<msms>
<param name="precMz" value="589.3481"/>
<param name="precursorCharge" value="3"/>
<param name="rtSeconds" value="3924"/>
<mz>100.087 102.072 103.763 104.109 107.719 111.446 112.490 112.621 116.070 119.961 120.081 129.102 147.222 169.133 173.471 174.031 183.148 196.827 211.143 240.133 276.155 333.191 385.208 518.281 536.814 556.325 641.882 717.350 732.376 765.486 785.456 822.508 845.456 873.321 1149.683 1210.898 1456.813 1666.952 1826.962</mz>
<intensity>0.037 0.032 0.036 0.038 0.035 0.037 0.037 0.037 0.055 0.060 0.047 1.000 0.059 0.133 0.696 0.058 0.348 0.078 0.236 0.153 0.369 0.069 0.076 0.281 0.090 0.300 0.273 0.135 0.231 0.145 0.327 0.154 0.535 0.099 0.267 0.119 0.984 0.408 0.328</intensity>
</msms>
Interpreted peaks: 169.133: a(2) | 183.148: int PL-CO | 211.143: int PL | 276.155: y(2) | 385.208: int PLSS | 518.281: y(4) | 536.814: y(9)^2 | 556.325: y(15)^3 | 641.882: y(11)^2 | 785.456: y(14)^2 | 822.508: b(8) | 845.456: y(7) | 1149.683: b(11) | 1456.813: y(13) | 1666.952: y(15)
Top hit: VPLSSPLKVDLVLEKE [95%]
Mods: none; Elemental formula: C81H140N18O25; Monoisotopic mass: 1765.0237 Da; Precursor mass error: -0.7 ppm; Share of listed intensity explained: 57%; Cleavages seen: 10 of 15; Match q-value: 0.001; Species: Homo sapiens; Precursor neutral mass: 1765.022 Da; Stretches of unproven order: P6-L7, D10-L11, L13-E14, K15-E16

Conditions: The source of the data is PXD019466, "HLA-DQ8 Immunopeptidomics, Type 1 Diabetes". The material is from Homo sapiens. Peptides presented by HLA-DQ8 were immunopurified from one EBV-transformed B lymphoblastoid cell line to identify linear, spliced and modified peptides. The design is a single sample split into HPLC fractions, with no comparison between conditions. Recorded for this sample: material: B lymphoblastoid cells (EBV-transformed), HLA-DQ8 immunopurified peptides; extract: anti-HLA-DQ immunoaffinity, acid elution. Enzyme field: none; sample not digested. The experiment used Orbitrap Fusion as its mass spectrometer.